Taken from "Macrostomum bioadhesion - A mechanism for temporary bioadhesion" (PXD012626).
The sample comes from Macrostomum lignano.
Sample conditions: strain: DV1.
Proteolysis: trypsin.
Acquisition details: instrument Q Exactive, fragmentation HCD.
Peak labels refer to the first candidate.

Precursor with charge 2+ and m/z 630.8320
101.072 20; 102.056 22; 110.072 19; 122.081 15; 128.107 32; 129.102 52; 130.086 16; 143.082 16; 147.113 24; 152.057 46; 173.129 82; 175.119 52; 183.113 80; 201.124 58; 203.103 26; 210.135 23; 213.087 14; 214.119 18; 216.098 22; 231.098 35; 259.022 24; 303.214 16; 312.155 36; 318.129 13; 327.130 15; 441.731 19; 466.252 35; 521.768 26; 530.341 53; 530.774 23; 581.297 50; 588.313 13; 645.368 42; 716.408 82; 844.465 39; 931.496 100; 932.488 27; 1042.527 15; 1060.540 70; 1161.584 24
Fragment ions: 147.113 (y1 +K), 303.214 (y2 +R), 530.341 (y4 +NL), 645.368 (y5 +D), 716.408 (y6 +A), 844.465 (y7 +Q), 931.496 (y8 +S), 466.252 (y8(2+)), 1060.540 (y9 +E), 530.774 (y9(2+)), 1161.584 (y10 +T), 581.297 (y10(2+)), 201.124 (b2 +VT), 129.102 (y1-18), 130.086 (y1-17), 1042.527 (y9-18), 521.768 (y9-18(2+)), 183.113 (b2-18), 312.155 (b3-18), 173.129 (a2), 203.103 (internal TE-28), 213.087 (internal TE-18), 216.098 (internal SQ), 231.098 (internal TE), 318.129 (internal TES), 101.072 (imm. Q), 102.056 (imm. E)
Peptide candidates:
#1 VTESQADNLRK - 0.99
Molecular formula: C51H89N17O20
Intensity explained: 77%
Backbone bonds with an ion: 9 of 10
Observed mass: 1259.649 Da